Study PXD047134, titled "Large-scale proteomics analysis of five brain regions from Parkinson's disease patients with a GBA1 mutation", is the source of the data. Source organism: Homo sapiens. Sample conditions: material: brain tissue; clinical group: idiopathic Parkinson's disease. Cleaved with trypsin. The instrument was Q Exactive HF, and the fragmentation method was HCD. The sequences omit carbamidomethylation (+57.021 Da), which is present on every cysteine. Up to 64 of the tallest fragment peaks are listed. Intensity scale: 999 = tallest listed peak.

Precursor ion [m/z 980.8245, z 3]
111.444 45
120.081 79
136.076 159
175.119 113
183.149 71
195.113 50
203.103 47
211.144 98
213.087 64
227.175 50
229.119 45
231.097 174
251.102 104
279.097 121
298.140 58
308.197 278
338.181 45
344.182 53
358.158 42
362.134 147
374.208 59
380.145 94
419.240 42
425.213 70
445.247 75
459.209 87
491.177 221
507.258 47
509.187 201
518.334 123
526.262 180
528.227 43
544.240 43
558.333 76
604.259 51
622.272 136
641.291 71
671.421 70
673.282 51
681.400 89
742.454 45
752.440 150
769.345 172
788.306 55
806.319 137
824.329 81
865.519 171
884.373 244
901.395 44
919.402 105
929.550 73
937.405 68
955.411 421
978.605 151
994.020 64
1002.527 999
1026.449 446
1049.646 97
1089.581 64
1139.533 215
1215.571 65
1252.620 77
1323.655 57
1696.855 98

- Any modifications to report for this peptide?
  No.

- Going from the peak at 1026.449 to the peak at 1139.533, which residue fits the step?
  Here the gap is 113.084, a match for leucine or isoleucine (L/I) with its residue mass of 113.084.

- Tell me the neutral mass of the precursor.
  Applying (m/z − 1.00728) × 3 yields 2939.452 Da.

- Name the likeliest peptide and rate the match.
  DYTEIDSIPPLPLYALLAADQDTSYR, near certain

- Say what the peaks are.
  136.08 imm(Y) | 175.12 y1 | 183.15 int(IP-CO) | 195.11 int(PP) | 203.10 int(TE-CO) | 211.14 int(IP) | 213.09 int(TE-H2O) | 227.18 int(LL) | 229.12 int(ID) | 231.10 int(TE) | 251.10 a2 | 279.10 b2 | 308.20 int(IPP) | 338.18 y2 | 344.18 int(TEI) | 358.16 int(EID) | 362.13 b3-H2O | 374.21 int(PLY) | 380.15 b3 | 425.21 y3 | 445.25 int(PLYA) | 459.21 int(TEID) | 491.18 b4-H2O | 509.19 b4 | 518.33 int(PPLPL) | 526.26 y4 | 604.26 b5-H2O | 622.27 b5 | 641.29 y5 | 681.40 int(PPLPLY) | 769.35 y6 | 806.32 b7-H2O | 824.33 b7 | 884.37 y7 | 919.40 b8-H2O | 955.41 y8 | 994.02 y18-NH3++ | 1002.53 y18++ | 1026.45 y9 | 1139.53 y10 | 1252.62 y11 | 1323.66 y12 | 1696.86 y15

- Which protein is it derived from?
  DmX-like protein 2 (DMXL2, Q8TDJ6), residues 1419 to 1444.